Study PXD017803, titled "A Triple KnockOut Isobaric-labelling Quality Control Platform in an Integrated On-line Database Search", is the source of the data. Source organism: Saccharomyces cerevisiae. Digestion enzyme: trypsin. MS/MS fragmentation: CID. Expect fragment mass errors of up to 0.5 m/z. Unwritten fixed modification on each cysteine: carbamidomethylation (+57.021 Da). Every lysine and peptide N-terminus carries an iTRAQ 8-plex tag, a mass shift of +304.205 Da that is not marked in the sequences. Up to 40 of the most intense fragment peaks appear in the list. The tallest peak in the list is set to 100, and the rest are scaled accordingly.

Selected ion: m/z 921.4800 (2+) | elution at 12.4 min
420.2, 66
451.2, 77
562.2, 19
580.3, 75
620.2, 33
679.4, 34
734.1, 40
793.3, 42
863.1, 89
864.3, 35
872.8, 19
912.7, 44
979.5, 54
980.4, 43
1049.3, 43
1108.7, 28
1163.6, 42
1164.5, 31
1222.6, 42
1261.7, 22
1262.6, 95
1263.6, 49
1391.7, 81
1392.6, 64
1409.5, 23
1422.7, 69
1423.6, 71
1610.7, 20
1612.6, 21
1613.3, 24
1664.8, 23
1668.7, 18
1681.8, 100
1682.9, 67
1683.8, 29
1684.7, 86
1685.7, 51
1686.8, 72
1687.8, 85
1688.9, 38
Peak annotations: b8 at 1262.6 | b9 at 1391.7 | y1 at 451.2 | y2 at 580.3 | y9 isotope at 1423.6 | y9 at 1422.7 | b1 at 420.2 | b9 isotope at 1392.6 | y5 at 979.5 | b8 isotope at 1263.6 | parent-H2O++ at 912.7 | y5 isotope at 980.4 | y7 at 1222.6 | y4 at 793.3 | b7 at 1163.6 | y3 at 679.4 | b3 at 620.2 | b7 isotope at 1164.5 | y6 at 1108.7 | y2-H2O at 562.2
Top candidate: DAENEWNVEK
Assignment confidence: 0.99
Lower-ranked matches: none close
PTMs: only the fixed ones
Chemical formula: C66[13C]14H124N20[15N]2O27
Monoisotopic mass: 1840.9417 Da
Explained intensity: 54%
Cleavages seen: 8 of 9
From protein: DNA-directed RNA polymerases I and III subunit RPAC1 (RPC40, P07703)
Stretches of unproven order: A2-E3